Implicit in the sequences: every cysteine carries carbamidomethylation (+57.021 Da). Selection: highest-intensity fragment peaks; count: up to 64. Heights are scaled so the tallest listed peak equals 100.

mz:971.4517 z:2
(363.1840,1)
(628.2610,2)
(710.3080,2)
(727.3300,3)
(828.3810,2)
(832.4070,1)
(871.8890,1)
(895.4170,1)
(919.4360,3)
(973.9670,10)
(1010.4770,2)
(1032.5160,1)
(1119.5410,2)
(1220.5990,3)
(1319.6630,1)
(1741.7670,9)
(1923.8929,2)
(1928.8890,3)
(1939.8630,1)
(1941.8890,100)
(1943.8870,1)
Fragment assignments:
m/z 895.4170: y7
m/z 1741.7670: y14
m/z 919.4360: y15-NH3++
m/z 1941.8890: parent
Potential peptides:
1. SLPCVEVFDAQDKDYR: 0.60
Neutral mass: 1940.889 Da

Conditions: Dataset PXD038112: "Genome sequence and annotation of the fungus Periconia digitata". Species sampled: Periconia digitata. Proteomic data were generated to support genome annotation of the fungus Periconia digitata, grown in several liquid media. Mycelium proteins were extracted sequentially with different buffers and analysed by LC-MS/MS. For digestion, trypsin was used. Instrument used: timsTOF Pro.